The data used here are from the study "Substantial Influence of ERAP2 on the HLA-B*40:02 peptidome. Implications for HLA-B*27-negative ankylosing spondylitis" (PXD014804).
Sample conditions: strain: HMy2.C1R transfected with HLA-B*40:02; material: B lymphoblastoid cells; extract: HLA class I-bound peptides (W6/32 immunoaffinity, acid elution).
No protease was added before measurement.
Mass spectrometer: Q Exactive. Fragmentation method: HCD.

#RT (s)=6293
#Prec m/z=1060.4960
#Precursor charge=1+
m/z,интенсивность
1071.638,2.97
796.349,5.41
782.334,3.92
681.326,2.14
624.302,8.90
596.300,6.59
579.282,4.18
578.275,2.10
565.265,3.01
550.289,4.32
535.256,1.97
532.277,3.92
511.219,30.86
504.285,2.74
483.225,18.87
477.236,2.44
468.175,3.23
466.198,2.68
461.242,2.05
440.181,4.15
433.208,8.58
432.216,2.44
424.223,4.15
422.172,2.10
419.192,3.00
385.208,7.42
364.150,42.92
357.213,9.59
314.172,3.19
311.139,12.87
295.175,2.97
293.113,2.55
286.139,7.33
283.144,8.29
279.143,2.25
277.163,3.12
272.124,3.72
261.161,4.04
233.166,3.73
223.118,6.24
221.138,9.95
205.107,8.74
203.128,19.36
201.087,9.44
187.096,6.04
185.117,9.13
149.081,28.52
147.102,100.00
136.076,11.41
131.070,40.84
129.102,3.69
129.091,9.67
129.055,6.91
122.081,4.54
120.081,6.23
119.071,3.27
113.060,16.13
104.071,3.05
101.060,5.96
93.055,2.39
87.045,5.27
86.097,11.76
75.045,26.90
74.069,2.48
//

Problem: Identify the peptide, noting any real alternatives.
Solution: AEYFIGDVF
Estimated probability: 99%

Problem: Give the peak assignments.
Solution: 86.097 imm(L/I), 120.081 imm(F), 136.076 imm(Y), 201.087 b(2), 272.124 int GDV, 286.139 int IGD, 364.150 b(3), 385.208 int IGDV, 419.192 y(4)-H2O, 422.172 int EYF-H2O, 424.223 int YFI, 433.208 int FIGD, 440.181 int EYF, 483.225 a(4), 511.219 b(4), 532.277 y(5)-H2O, 550.289 y(5), 624.302 b(5), 681.326 b(6), 796.349 b(7)

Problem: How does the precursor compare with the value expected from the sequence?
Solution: The calculated value is m/z 1060.4986, and the resulting error is -2.4 ppm.

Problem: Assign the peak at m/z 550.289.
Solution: The m/z 550.289 peak is y(5), meaning the last 5 residues (IGDVF), charge 1+.

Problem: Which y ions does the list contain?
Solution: y5.

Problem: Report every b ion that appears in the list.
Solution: b2, b3, b4, b5, b6 and b7.